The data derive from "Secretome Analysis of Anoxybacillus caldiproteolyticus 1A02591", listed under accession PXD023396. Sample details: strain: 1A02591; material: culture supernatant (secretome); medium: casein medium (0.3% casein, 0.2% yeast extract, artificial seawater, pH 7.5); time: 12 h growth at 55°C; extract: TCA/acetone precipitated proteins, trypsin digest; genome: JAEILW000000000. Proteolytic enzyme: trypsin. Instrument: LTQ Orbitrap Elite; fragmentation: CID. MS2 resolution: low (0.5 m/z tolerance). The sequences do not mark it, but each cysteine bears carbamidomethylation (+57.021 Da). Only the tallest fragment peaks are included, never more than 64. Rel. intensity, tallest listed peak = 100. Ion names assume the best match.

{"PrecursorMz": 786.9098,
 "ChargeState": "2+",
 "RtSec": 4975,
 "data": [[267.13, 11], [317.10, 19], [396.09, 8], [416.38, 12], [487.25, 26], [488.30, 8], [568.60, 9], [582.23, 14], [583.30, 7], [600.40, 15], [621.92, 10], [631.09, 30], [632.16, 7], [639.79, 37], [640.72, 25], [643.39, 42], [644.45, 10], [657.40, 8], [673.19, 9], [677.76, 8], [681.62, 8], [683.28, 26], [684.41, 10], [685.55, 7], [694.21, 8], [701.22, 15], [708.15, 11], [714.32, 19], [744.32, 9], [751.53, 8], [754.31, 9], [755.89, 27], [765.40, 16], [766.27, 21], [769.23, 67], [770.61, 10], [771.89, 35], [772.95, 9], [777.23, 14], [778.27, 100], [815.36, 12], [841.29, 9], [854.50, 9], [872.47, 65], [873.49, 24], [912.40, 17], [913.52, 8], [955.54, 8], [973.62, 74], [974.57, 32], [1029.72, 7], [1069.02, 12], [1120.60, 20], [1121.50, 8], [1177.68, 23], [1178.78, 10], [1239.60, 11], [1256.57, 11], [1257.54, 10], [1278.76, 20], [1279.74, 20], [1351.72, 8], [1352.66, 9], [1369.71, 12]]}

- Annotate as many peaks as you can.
  - y3+ +IGK, 317.10
- y4+ +V, 416.38
- y5+ +A, 487.25
- y7+ +GV, 643.39
- y8+ +A, 714.32
- y9+ +T, 815.36
- y10+ +G, 872.47
- y11+ +T, 973.62
- y12+ +F, 1120.60
- y13+ +G, 1177.68
- y14+ +T, 1278.76
- y14++, 639.79
- b3+ +YMT, 396.09
- b5+ +GF, 600.40
- b6+ +T, 701.22
- b13+, 1256.57
- b14+ +I, 1369.71
- y10-H2O+, 854.50
- y11-H2O+, 955.54
- y14-H2O++, 631.09
- b5-H2O+, 582.23
- b6-H2O+, 683.28
- b8-H2O+, 841.29
- b9-H2O+, 912.40
- b14-H2O+, 1351.72
- a2+, 267.13
- a6+, 673.19
- p-H2O++, 778.27
- y5+ isotope, 488.30
- b5-H2O+ isotope, 583.30
- y7+ isotope, 644.45
- b6-H2O+ isotope, 684.41
- y10+ isotope, 873.49
- b9-H2O+ isotope, 913.52
- y11+ isotope, 974.57
- y12+ isotope, 1121.50
- y13+ isotope, 1178.78
- b13+ isotope, 1257.54
- y14+ isotope, 1279.74

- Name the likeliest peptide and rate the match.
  {"YMTGFTGTAGVAVIGK": "99%"}

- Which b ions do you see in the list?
  b3, b5, b6, b13 and b14.

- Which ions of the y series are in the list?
  y3, y4, y5, y7, y8, y9, y10, y11, y12, y13 and y14.